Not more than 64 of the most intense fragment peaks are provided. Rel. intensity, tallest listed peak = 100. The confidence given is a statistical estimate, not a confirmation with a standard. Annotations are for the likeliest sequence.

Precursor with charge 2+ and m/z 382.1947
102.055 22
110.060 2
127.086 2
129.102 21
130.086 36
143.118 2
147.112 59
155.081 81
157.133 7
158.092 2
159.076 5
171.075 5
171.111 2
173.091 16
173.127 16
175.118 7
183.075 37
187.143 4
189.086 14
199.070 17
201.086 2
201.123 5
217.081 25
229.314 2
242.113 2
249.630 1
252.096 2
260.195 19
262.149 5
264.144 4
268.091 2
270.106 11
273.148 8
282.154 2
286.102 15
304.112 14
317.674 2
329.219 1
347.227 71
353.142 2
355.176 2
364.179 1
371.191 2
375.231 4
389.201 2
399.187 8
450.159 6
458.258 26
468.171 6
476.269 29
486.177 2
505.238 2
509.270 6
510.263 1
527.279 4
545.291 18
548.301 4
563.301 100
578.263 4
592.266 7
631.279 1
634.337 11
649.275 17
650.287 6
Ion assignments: 147.112 -> y1+ | 260.195 -> y2+ | 347.227 -> y3+ | 476.269 -> y4+ | 563.301 -> y5+ | 282.154 -> y5++ | 634.337 -> y6+ | 317.674 -> y6++ | 201.086 -> b2+ | 129.102 -> y1-H2O+ | 130.086 -> y1-NH3+ | 329.219 -> y3-H2O+ | 458.258 -> y4-H2O+ | 545.291 -> y5-H2O+ | 273.148 -> y5-H2O++ | 183.075 -> b2-H2O+ | 270.106 -> b3-H2O+ | 486.177 -> b5-H2O+ | 102.055 -> a1+ | 173.091 -> a2+ | 159.076 -> AS internal | 173.127 -> SI-CO internal | 189.086 -> SE-CO internal | 199.070 -> SE-H2O internal | 201.123 -> SI internal | 217.081 -> SE internal | 286.102 -> SES-H2O internal | 304.112 -> SES internal
Putative IDs:
  EASESIK, 0.99
Mods: none
Chemical formula: C31H54N8O14
Explained intensity: 74%
Cleavages seen: 6 of 6
Measured neutral mass: 762.375 Da
Residues the ladder does not order: none

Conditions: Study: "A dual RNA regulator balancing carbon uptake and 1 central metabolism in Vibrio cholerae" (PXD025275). The material is from Vibrio cholerae O1 biovar El Tor str. N16961. Experimental condition: material: cell lysate immunoprecipitate; genotype: wild type with SPA-tagged vcdP over-expression plasmid; treatment: anti-FLAG pull-down; medium: LB; time: mid-log phase. enzyme=trypsin. MS2 spectra: HCD, acquired on Q Exactive Plus.